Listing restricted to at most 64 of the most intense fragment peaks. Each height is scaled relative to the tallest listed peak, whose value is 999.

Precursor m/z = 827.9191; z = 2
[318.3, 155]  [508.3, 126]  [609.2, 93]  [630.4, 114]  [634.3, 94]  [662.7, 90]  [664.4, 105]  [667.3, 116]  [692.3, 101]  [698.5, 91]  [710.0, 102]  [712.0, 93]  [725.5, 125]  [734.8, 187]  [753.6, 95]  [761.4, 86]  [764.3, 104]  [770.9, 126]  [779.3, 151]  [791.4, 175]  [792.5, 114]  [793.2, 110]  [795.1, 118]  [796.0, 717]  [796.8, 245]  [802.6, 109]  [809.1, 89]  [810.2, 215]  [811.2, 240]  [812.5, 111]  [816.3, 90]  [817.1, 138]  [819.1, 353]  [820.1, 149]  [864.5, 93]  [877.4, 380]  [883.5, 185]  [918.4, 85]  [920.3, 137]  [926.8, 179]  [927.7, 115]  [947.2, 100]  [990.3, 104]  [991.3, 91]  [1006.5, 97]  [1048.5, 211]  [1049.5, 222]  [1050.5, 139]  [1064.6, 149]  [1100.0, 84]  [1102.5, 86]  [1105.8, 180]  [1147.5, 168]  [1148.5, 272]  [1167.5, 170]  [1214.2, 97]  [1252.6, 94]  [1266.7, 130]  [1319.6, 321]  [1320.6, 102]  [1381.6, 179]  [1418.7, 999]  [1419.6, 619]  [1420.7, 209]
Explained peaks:
- y6, 692.3
- y7, 791.4
- y8, 920.3
- y10, 1048.5
- y11, 1147.5
- y13, 1319.6
- y14, 1418.7
- y14^2, 710.0
- b5, 508.3
- b7, 664.4
- b9, 864.5
- b13, 1266.7
- precursor-18^2, 819.1
- y7+i, 792.5
- y13+i, 1320.6
- y14+i, 1419.6
Rank 1: HVVGDVGAEVSTDELK (99%)
Molecular formula: C70H115N19O27
Calculated mass: 1653.8210 Da
Precursor error: +1.6 ppm
Intensity explained: 35%
Cleavages seen: 9 of 15
Protein match: Citrate synthase (KP509_34G074100, A0A8T2QLN8)
Residues: 315-330
Taxon: Ceratopteris richardii
Residues the ladder does not order: H1-V2, G4-D5, S11-D13, E14-K16

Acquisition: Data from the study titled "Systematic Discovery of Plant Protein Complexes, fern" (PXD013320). The biological material was derived from Ceratopteris richardii. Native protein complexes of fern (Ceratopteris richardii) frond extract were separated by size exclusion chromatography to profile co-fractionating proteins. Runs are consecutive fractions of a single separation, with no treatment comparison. Sample conditions: run type: fraction series; material: frond extract; extract: native extract, size exclusion chromatography. The protease used was trypsin. The spectra were recorded on Orbitrap Fusion. Fragment m/z values are accurate only to about 0.5.